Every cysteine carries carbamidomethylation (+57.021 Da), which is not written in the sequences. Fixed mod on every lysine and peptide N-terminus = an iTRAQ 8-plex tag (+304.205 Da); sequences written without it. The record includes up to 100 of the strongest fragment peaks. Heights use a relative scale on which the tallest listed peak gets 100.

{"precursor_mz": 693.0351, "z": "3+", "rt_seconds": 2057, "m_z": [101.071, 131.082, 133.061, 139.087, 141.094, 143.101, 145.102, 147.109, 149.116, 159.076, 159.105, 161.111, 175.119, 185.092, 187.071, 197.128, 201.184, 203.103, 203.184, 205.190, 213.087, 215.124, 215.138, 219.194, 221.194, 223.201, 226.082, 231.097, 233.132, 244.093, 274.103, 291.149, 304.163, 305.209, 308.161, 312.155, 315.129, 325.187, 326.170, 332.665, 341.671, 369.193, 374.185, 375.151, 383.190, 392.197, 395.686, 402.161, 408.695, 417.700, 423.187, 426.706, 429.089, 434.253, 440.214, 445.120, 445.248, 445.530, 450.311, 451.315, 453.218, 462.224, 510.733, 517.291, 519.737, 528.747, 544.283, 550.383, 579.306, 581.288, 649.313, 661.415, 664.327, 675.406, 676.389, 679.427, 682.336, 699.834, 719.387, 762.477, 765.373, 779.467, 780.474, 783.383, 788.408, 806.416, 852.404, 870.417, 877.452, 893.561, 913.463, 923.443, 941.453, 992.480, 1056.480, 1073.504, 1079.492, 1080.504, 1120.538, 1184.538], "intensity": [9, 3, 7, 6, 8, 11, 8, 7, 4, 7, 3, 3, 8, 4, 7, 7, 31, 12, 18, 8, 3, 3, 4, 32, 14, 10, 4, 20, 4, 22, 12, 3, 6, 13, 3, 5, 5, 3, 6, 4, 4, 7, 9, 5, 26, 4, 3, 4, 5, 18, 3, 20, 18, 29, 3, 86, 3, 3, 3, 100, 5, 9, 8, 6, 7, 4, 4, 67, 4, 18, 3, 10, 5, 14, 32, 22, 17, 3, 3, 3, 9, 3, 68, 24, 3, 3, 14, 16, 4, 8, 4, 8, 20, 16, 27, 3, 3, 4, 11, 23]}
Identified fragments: imm(Q) 101.071 | int(SA-CO) 131.082 | int(SA) 159.076 | int(TT-H2O) 185.092 | int(AD) 187.071 | int(IT-H2O) 197.128 | int(TT) 203.103 | int(TE-H2O) 213.087 | int(IT) 215.138 | int(TE) 231.097 | int(DQ) 244.093 | int(SAD) 274.103 | intact tag 305.209 | int(ADQ) 315.129 | int(TSAD) 375.151 | int(SADQ) 402.161 | b1 434.253 | y1 451.315 | b2-CH4SO 517.291 | y2 550.383 | b2 581.288 | y3-H2O 661.415 | b3-H2O 664.327 | y3 679.427 | b3 682.336 | b4-CH4SO 719.387 | b4-H2O 765.373 | y4 780.474 | b4 783.383 | b5-CH4SO 806.416 | b5-H2O 852.404 | b5 870.417 | b6-CH4SO 877.452 | y5 893.561 | a6 913.463 | b6-H2O 923.443 | b6 941.453 | b7-CH4SO 992.480 | b7 1056.480 | b8-CH4SO 1120.538 | b8 1184.538
Leading candidate: EM(+15.99)TTSADQITEVK [0.99]
Modifications: oxidation on M2
Molecular formula: C73[13C]14H149N21[15N]2O32S
Monoisotopic mass: 2076.0870 Da
Matched intensity: 55%
Backbone bonds with an ion: 12 of 12
Protein match: protein-serine/threonine phosphatase (Ssh2, A0ABK0L091)
Precursor neutral mass: 2076.083 Da

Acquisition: The sample is from Rattus rattus. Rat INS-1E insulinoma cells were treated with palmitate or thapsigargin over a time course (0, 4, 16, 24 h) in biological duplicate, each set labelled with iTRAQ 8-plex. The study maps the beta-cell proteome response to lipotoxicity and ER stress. Recorded for this sample: material: INS-1E insulinoma cells; strain: INS-1E. Protease for the digest: trypsin. Mass spectrometer: LTQ Orbitrap Velos. Fragmentation method: HCD.